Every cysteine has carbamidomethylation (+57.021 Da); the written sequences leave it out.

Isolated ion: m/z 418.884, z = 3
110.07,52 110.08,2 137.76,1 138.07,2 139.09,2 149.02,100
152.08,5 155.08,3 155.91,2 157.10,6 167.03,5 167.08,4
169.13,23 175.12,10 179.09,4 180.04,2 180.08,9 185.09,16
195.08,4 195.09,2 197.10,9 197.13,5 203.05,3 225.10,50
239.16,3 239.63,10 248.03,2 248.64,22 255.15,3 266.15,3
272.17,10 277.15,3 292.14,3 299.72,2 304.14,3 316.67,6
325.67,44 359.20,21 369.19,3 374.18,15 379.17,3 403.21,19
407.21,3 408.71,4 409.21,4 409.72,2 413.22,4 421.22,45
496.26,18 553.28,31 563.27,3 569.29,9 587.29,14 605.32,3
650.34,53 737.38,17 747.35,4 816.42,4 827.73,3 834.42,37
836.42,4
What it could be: {"HSPVPSPGHSPR": "99%"}
Mods: none
Chemical formula: C54H83N19O16
Theoretical neutral mass: 1253.6265 Da
Bonds covered: 9 of 11
From protein: Nuclear factor of activated T-cells, cytoplasmic 3 (NFATC3, Q12968)
Location: 291-302
Protein's organism: Homo sapiens
Order not shown by the fragments: H1-S2, P3-V4
What each peak is: 110.07 = imm H; 155.08 = internal PG; 157.10 = internal SP-CO; 167.08 = internal SP-H2O; 169.13 = internal PV-CO; 175.12 = y1; 185.09 = internal SP; 197.10 = a2; 197.13 = internal PV; 225.10 = b2; 239.63 = y4-H2O^2; 248.64 = y4^2; 255.15 = y2-NH3; 272.17 = y2; 277.15 = y5^2; 292.14 = internal PGH; 304.14 = b3-H2O; 316.67 = y6-H2O^2; 325.67 = y6^2; 359.20 = y3; 369.19 = y7^2; 379.17 = internal SPGH; 403.21 = b4-H2O; 408.71 = y8-H2O^2; 409.21 = y8-H2O^2 isotope; 421.22 = b4; 496.26 = y4; 553.28 = y5; 587.29 = b6-H2O; 650.34 = y6; 737.38 = y7; 816.42 = y8-H2O; 834.42 = y8

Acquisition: Origin (species): Homo sapiens. Fragmentation = HCD.